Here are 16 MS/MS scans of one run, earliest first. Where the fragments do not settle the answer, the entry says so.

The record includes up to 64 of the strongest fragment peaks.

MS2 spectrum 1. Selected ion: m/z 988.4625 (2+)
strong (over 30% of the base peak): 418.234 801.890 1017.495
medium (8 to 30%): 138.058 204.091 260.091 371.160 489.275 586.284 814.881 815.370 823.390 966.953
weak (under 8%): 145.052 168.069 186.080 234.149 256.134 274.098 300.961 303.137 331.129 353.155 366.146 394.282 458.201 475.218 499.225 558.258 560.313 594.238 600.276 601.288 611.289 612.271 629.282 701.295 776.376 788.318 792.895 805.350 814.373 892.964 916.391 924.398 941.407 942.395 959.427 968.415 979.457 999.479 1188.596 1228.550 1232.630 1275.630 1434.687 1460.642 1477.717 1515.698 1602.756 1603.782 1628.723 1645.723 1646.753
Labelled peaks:
- 234.15: y2 +SK
- 418.23: y4 +PS
- 489.28: y5 +A
- 560.31: y6 +A
- 776.38: y8 +SE
- 1017.50: y11 +PGS
- 1188.60: y12 +K(carb)
- 1275.63: y13 +S
- 1477.72: y15 +SD
- 823.39: y17^2 +PA
- 260.09: b3 +SDG
- 331.13: b4 +A
- 499.23: b6 +PA
- 701.30: b8 +SD
- 788.32: b9 +S
- 959.43: b10 +K(carb)
- 999.48: y11-H2O
- 586.28: y12-NH3^2
- 1460.64: y15-NH3
- 814.88: y17-NH3^2
- 941.41: b10-H2O
- 942.40: b10-NH3
- 979.46: precursor-H2O^2
- 256.13: internal-PAS
- 371.16: internal-PASD
Top candidate: SDGAPASDSK(carb)PGSSEAAPSSK, 90%
Protein's organism: Homo sapiens

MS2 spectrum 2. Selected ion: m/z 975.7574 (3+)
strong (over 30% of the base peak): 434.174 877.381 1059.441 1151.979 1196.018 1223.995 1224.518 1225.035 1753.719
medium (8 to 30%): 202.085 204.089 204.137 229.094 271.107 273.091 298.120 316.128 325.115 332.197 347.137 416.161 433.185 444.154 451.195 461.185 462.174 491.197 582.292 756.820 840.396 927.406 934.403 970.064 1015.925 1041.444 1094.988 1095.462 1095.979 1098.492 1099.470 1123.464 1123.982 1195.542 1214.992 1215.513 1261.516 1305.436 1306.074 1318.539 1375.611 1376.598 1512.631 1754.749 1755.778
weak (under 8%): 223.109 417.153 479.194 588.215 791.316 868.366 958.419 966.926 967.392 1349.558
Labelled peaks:
- 204.14: y2 +GK
- 332.20: y3 +Q
- 582.29: y5 +SY
- 840.40: y9
- 927.41: y10 +S
- 1041.44: y12 +GG
- 1098.49: y13 +G
- 1375.61: y16 +GGY
- 1512.63: y17 +H
- 756.82: y17^2
- 1753.72: y20 +PGS
- 877.38: y20^2
- 934.40: y21^2 +N
- 1015.93: y22^2 +Y
- 1059.44: y23^2 +S
- 1094.99: y24^2 +A
- 1123.46: y25^2 +G
- 1151.98: y26^2 +G
- 1224.00: y28^2 +GS
- 229.09: b3 +GGN
- 316.13: b4 +S
- 479.19: b5 +Y
- 967.39: y11-NH3
- 868.37: y20-H2O^2
- 1214.99: y28-H2O^2
- 1215.51: y28-NH3^2
- 298.12: b4-H2O
- 461.19: b5-H2O
- 451.20: a5
- 970.06: precursor-NH3^3
Top candidate: GGNSYGSGGASYNPGSHGGYGGGSGGGSSYQGK, 99%
Protein's organism: Homo sapiens

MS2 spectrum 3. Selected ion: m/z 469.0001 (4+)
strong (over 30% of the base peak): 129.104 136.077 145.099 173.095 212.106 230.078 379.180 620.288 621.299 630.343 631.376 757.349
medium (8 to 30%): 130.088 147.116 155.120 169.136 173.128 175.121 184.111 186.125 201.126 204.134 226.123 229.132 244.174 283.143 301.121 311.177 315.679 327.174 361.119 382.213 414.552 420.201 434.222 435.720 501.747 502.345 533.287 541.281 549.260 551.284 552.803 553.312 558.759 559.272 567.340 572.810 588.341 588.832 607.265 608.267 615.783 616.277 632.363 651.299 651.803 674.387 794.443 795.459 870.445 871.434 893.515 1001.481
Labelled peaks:
- 175.12: y1 +R
- 434.22: y3 +VC(cam)
- 533.29: y4 +V
- 630.34: y5 +P
- 315.68: y5^2
- 551.28: b11^2
- 559.27: y10-NH3^2
Top candidate: SGGSTVHIHPQAAPVVC(cam)R, 75%; else something unlisted, 25%

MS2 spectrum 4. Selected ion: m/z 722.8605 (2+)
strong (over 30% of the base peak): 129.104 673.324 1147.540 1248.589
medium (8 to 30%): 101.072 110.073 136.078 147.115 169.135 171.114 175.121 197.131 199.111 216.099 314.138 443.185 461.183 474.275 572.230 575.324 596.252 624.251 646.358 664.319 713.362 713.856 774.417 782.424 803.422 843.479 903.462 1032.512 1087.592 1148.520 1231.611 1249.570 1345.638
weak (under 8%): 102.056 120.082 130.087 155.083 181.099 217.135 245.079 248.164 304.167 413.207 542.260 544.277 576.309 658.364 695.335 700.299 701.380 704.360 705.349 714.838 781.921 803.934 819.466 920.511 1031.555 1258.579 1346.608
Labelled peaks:
- 175.12: y1 +R
- 304.17: y2 +E
- 474.28: y4 +GL
- 575.32: y5 +T
- 646.36: y6 +A
- 774.42: y7 +Q
- 903.46: y8 +E
- 1032.51: y9 +E
- 1147.54: y10 +D
- 1248.59: y11 +T
- 1345.64: y12 +P
- 673.32: y12^2
- 197.13: b2 +VP
- 413.21: b4 +TD
- 542.26: b5 +E
- 664.32: y12-H2O^2
- 169.14: a2
- 713.86: precursor-H2O^2
- 171.11: internal-GL
- 181.10: internal-PT-H2O
- 199.11: internal-PT
- 245.08: internal-DE
- 314.14: internal-PTD
- 443.19: internal-PTDE
- 572.23: internal-PTDEE
- 101.07: immonium Q
- 102.06: immonium E
Top candidate: VPTDEEQATGLER, 99%
Protein's organism: Homo sapiens

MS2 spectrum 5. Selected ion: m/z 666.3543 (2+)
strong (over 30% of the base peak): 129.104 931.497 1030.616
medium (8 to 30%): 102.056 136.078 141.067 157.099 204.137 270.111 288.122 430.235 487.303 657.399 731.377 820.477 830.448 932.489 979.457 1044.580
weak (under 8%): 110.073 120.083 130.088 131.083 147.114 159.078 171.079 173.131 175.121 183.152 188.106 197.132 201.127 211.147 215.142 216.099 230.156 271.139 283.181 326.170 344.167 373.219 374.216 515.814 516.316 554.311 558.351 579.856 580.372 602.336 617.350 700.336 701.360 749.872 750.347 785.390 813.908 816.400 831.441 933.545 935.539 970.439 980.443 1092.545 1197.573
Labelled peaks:
- 175.12: y1 +R
- 487.30: y4 +QLA
- 602.34: y5 +D
- 731.38: y6 +E
- 830.45: y7 +V
- 931.50: y8 +T
- 1044.58: y9 +I
- 159.08: b2 +GT
- 288.12: b3 +E
- 141.07: b2-H2O
- 270.11: b3-H2O
- 131.08: a2
- 102.06: immonium E
Top candidate: GTEITVEDQLAR, 99%
Protein's organism: Homo sapiens

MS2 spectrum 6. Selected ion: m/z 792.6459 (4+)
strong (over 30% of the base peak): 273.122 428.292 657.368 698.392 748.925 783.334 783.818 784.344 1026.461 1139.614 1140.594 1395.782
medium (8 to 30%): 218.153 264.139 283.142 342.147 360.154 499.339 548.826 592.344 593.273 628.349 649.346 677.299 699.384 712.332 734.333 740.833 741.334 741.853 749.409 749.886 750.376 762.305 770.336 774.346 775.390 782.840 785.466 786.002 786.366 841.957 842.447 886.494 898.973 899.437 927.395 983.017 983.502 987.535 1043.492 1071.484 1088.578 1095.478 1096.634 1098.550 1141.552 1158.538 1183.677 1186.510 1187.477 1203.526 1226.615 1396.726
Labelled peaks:
- 657.37: y7
- 785.47: y8 +K
- 1096.63: y11 +PTI
- 548.83: y11^2
- 1183.68: y12 +S
- 592.34: y12^2
- 1395.78: y14 +PD
- 698.39: y14^2
- 841.96: y16^2 +WT
- 898.97: y17^2 +N
- 983.02: y19^2 +PA
- 1043.49: b9
- 1203.53: b10 +C(cam)
- 741.33: b6-NH3
- 927.40: b8-NH3
- 1026.46: b9-NH3
- 1186.51: b10-NH3
- 677.30: b12-H2O^2
- 734.33: b13-H2O^2
- 264.14: a2
- 283.14: internal-PAN
Top candidate: QYVETHGEVC(cam)PANWTPDSPTIKPSPAASK, 90%
Protein's organism: Homo sapiens

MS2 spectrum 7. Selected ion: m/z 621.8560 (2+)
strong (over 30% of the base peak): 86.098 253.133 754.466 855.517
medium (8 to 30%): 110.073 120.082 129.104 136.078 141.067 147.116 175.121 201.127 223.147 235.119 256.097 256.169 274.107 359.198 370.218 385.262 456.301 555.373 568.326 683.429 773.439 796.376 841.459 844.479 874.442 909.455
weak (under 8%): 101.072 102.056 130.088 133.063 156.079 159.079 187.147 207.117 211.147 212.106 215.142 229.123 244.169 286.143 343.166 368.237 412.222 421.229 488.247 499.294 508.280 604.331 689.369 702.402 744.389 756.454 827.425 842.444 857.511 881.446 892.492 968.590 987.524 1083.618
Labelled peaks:
- 175.12: y1 +R
- 689.37: y6
- 874.44: y8 +GQ
- 987.52: y9 +L
- 256.17: b3 +AAL
- 86.10: immonium L/I
- 101.07: immonium Q
Top candidate: AALLGQALQDSR, 35%; else something unlisted, 65%

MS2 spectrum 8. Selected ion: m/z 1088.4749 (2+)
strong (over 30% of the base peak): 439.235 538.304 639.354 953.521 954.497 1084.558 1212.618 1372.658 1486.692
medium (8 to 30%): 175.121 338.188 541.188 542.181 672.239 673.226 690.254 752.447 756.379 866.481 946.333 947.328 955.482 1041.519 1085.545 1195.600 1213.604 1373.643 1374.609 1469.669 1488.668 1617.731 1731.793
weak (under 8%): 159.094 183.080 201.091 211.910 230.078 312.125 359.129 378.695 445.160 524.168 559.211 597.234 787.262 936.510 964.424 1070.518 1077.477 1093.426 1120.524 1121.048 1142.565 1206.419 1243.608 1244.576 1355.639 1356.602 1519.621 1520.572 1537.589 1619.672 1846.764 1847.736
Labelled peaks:
- 175.12: y1 +R
- 338.19: y2 +Y
- 439.24: y3 +T
- 538.30: y4 +V
- 639.35: y5 +T
- 752.45: y6 +I
- 866.48: y7 +N
- 953.52: y8 +S
- 1084.56: y9 +M
- 1212.62: y10 +Q
- 1372.66: y11 +C(cam)
- 1486.69: y12 +N
- 1617.73: y13 +M
- 1731.79: y14 +N
- 201.09: b2 +EA
- 445.16: b4 +ED
- 559.21: b5 +N
- 690.25: b6 +M
- 1537.59: b13
- 1195.60: y10-NH3
- 1355.64: y11-NH3
- 1469.67: y12-NH3
- 183.08: b2-H2O
- 312.13: b3-H2O
- 541.19: b5-H2O
- 542.18: b5-NH3
- 672.24: b6-H2O
- 673.23: b6-NH3
- 787.26: b7-NH3
- 1520.57: b13-NH3
- 230.08: internal-DN
Top candidate: EAEDNMNC(cam)QMSNITVTYR, 99%
Protein's organism: Homo sapiens

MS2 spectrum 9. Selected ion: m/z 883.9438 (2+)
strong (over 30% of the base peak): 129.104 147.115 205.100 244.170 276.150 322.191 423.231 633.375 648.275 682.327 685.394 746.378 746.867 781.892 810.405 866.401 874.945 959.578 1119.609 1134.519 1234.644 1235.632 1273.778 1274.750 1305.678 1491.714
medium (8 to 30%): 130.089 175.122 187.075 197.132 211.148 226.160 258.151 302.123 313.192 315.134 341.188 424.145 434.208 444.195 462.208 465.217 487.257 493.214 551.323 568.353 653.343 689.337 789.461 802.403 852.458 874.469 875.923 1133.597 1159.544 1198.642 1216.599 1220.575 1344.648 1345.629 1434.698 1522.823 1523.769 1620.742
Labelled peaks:
- 147.12: y1 +K
- 276.15: y2 +E
- 423.23: y3 +F
- 633.38: y5 +PL
- 789.46: y6 +R
- 959.58: y8 +GL
- 1119.61: y9 +C(cam)
- 1234.64: y10 +D
- 1305.68: y11 +A
- 653.34: y11^2
- 1434.70: y12 +E
- 746.38: y13^2 +G
- 781.89: y14^2 +A
- 810.41: y15^2 +G
- 205.10: b2 +FG
- 462.21: b5 +AGE
- 648.28: b7 +AD
- 1134.52: b11
- 1344.65: b13 +PL
- 1491.71: b14 +F
- 1620.74: b15 +E
- 129.10: y1-H2O
- 130.09: y1-NH3
- 258.15: y2-H2O
- 1216.60: y10-H2O
- 444.20: b5-H2O
- 434.21: a5
- 874.95: precursor-H2O^2
- 187.08: internal-GE
- 211.15: internal-PL
- 315.13: internal-GAGE
- 487.26: internal-PLFE
Top candidate: FGAGEADC(cam)GLRPLFEK, 99%
Protein's organism: Bos taurus

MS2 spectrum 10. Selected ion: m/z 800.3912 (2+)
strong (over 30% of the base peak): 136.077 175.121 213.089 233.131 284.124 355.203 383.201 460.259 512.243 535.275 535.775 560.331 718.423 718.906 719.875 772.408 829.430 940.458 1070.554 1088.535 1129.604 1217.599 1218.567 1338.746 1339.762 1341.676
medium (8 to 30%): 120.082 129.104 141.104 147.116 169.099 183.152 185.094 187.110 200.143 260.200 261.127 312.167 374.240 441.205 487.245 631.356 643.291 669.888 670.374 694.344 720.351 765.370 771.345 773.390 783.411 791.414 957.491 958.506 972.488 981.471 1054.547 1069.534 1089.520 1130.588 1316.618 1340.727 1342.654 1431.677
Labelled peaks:
- 147.12: y1 +K
- 260.20: y2 +L
- 374.24: y3 +N
- 560.33: y4 +W
- 772.41: y6 +PD
- 829.43: y7 +G
- 957.49: y8 +Q
- 1088.54: y9 +M
- 1431.68: y12 +DVE
- 169.10: b2 +AP
- 284.12: b3 +D
- 383.20: b4 +V
- 512.24: b5 +E
- 643.29: b6 +M
- 771.35: b7 +Q
- 129.10: y1-H2O
- 940.46: y8-NH3
- 141.10: a2
- 355.20: a4
- 441.21: internal-PDVE
Top candidate: APDVEMQGPDWNLK, 99%
Protein's organism: Homo sapiens

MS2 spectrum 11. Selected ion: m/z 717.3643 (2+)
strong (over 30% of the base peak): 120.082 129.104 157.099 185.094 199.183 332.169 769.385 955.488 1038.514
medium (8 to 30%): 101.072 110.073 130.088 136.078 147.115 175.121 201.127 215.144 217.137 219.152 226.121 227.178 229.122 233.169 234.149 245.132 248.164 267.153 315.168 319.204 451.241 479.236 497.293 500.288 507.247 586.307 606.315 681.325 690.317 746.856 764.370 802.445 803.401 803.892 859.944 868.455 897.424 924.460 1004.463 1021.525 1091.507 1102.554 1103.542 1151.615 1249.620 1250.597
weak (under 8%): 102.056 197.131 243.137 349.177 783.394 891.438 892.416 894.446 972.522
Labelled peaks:
- 147.12: y1 +K
- 234.15: y2 +S
- 349.18: y3 +D
- 507.25: y5 +SA
- 606.32: y6 +V
- 769.39: y7 +Y
- 868.46: y8 +V
- 955.49: y9 +S
- 1102.55: y10 +F
- 1249.62: y11 +F
- 185.09: b2 +SP
- 332.17: b3 +F
- 479.24: b4 +F
- 129.10: y1-H2O
- 130.09: y1-NH3
- 157.10: a2
- 451.24: a4
- 120.08: immonium F
- 136.08: immonium Y
Top candidate: SPFFSVYVSADSK, 99%
Protein's organism: Homo sapiens

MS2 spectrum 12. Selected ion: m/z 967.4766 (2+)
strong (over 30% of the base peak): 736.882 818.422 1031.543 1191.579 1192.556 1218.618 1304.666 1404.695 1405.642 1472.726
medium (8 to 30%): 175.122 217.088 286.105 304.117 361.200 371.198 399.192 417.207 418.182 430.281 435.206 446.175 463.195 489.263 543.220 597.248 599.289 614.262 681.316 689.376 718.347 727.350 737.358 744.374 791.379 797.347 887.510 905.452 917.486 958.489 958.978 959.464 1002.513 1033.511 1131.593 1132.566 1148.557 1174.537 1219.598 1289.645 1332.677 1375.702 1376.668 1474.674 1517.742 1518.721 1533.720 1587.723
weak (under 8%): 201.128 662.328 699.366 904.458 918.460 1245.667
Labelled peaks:
- 175.12: y1 +R
- 430.28: y4 +AAI
- 887.51: y8
- 1002.51: y9 +D
- 1131.59: y10 +E
- 1218.62: y11 +S
- 1289.65: y12 +A
- 1404.70: y13 +D
- 1517.74: y14 +I
- 217.09: b2 +SE
- 304.12: b3 +S
- 417.21: b4 +L
- 286.11: b3-H2O
- 399.19: b4-H2O
- 958.49: precursor-H2O^2
- 958.98: precursor-NH3^2
Top candidate: SESLIDASEDSQLEAAIR, 90%

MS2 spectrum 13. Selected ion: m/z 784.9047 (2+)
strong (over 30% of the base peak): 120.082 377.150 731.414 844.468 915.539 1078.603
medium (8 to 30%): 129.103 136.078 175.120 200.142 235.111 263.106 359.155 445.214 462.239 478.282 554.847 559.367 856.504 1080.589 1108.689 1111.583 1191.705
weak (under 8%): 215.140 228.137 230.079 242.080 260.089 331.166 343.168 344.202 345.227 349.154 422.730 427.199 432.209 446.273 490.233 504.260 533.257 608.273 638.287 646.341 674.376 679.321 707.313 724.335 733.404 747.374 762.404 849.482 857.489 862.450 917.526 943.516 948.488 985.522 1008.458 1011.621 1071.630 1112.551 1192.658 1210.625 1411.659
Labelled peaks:
- 446.27: y3 +WLK
- 762.40: y6 +GMQ
- 948.49: y8 +SV
- 1210.63: y10 +VY
- 260.09: b3 +DSG
- 359.16: b4 +V
- 129.10: y1-H2O
- 422.73: y7-NH3^2
- 646.34: y11-H2O^2
- 242.08: b3-H2O
- 136.08: immonium Y
Top candidate: DSGVVYSVGMQWLK, 55%; else something unlisted, 45%

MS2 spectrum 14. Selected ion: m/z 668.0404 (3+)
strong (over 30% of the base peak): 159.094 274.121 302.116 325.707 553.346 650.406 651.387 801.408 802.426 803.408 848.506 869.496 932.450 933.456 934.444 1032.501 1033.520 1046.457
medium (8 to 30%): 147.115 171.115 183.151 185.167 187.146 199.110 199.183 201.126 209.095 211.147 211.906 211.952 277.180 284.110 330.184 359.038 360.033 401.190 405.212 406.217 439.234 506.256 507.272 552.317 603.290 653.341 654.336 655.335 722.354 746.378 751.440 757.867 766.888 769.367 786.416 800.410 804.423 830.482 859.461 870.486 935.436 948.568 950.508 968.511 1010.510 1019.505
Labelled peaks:
- 553.35: y5
- 277.18: y5^2
- 650.41: y6 +P
- 325.71: y6^2
- 751.44: y7 +T
- 848.51: y8 +P
- 211.15: b2 +LP
- 552.32: b5 +QNV
- 968.51: b9
- 830.48: y8-H2O
- 950.51: b9-H2O
- 183.15: a2
- 439.23: internal-PQNV
- 159.09: immonium W
Top candidate: LPQNVLDTSWPTPPPALR, 90%
Protein's organism: Homo sapiens

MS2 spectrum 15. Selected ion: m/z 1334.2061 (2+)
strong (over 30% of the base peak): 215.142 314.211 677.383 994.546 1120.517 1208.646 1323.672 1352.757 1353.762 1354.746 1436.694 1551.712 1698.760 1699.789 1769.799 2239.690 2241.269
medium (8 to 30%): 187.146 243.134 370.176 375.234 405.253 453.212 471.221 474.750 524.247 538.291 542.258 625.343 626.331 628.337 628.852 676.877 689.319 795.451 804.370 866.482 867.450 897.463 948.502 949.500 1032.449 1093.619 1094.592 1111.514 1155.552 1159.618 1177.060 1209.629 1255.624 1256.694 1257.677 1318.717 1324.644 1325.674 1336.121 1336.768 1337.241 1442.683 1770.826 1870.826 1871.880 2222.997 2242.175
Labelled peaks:
- 375.23: y3 +TVR
- 625.34: y5 +SY
- 795.45: y7 +GL
- 866.48: y8 +A
- 994.55: y9 +Q
- 1093.62: y10 +V
- 1208.65: y11 +D
- 1323.67: y12 +D
- 215.14: b2 +TL
- 314.21: b3 +V
- 187.15: a2
- 370.18: internal-PGSQ
Top candidate: TLVLPGSQTAFDLDDVQAGLSYTVR as its M+1 isotope, 90%
Protein's organism: Homo sapiens

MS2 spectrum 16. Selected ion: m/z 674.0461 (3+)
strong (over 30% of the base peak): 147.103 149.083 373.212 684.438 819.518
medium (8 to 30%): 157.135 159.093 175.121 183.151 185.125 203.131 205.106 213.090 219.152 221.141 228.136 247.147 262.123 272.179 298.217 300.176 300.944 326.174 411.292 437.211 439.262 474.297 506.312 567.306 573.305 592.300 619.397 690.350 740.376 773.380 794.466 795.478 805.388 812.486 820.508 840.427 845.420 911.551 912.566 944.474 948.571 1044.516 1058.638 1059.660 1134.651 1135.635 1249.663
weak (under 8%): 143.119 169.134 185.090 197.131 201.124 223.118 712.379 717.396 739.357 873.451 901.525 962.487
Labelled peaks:
- 474.30: y4
- 684.44: y6 +PL
- 812.49: y7 +Q
- 911.55: y8 +V
- 1058.64: y9 +F
- 262.12: b3 +FGG
- 962.49: b11
- 795.48: y7-NH3
- 845.42: b10-H2O
- 944.47: b11-H2O
Top candidate: FGGLAGMGATVFVQPLDLVK, 90%
Protein's organism: Homo sapiens

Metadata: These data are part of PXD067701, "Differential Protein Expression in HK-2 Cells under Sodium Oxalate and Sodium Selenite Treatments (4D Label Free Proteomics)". The sample comes from Homo sapiens. Sample conditions: strain: HK-2; material: cells; treatment: sodium oxalate. The proteins were cleaved with trypsin. Spectra were acquired by HCD fragmentation; the instrument was Q Exactive.